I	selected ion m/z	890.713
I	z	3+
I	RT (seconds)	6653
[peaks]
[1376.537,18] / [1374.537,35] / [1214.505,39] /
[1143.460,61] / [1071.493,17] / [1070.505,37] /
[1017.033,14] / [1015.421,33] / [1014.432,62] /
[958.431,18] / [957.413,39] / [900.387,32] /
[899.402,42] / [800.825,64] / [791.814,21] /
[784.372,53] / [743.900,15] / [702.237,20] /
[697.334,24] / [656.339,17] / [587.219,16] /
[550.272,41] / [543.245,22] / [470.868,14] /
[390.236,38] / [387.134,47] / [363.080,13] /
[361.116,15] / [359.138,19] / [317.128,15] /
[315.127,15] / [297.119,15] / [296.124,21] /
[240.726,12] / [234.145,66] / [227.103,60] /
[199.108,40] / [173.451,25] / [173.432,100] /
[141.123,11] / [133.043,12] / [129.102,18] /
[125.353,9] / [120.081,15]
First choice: IEGQLDEDGLPEC(cam)AEDDSFC(cam)GVSK
Match probability: 0.98
Modified residues: carbamidomethylation on C13 and carbamidomethylation on C20 | Formula: C109H168N28O46S2 | Calculated monoisotopic mass: 2669.1109 Da | From protein: Testis-expressed protein 9 (Tex9, Q9D845) | Position in protein: 159-182 | Organism: Mus musculus | Observed mass: 2669.117 Da
Peak annotations:
- 234.145: y2
- 800.825: y14^2
- 1014.432: y9
- 1143.460: y10
- 227.103: int PE
- 784.372: y7
- 387.134: int PEC(cam)
- 899.402: y8
- 550.272: y5
- 199.108: int PE-28
- 957.413: b9
- 1214.505: y11
- 390.236: y4
- 1070.505: b10
- 1374.537: y12
- 900.387: b8
- 697.334: y6
- 791.814: y14-18^2
- 129.102: y1-18
- 587.219: int PEC(cam)AE
- 317.128: int C(cam)GV
- 120.081: imm. F
- 133.043: imm. C(cam)

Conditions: The origin of the sample is Mus musculus. The sample: material: testis lysate; treatment: SLX/SLXL1 antibody immunoprecipitation. Enzymatic digestion was performed using trypsin. The experiment used HCD for fragmentation.